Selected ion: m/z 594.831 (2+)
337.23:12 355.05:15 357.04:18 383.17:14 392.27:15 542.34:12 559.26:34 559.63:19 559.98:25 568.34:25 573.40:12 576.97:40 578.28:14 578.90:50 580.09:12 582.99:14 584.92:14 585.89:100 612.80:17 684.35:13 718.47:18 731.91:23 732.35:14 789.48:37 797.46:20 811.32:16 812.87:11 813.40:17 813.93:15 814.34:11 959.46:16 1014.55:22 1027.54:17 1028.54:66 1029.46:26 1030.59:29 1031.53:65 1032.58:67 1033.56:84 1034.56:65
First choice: (tmtpro)-SAYSSLTR (fairly confident)
PTMs: a TMTpro tag on the N-terminus; Molecular formula: C45[13C]7H86N12[15N]2O17; Theoretical neutral mass: 1187.6471 Da; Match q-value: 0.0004; Protein: Uncharacterized protein (KY5_6238c, A0A291QIB4); Position in protein: 2-9; Order not fixed by the main ion series: A2-T7
Explained peaks: 392.27 = b1, 585.89 = parent-H2O^2+, 797.46 = y7, 1014.55 = b7

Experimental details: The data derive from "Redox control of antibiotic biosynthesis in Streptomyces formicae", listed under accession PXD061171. The sample under study is from Streptomyces formicae. Recorded for this sample: material: whole-cell biomass; medium: SFM agar; time: 5 days growth. Cleaved with trypsin. Note that the data were acquired on Orbitrap Eclipse with CID fragmentation. MS2 resolution: low (0.5 m/z tolerance).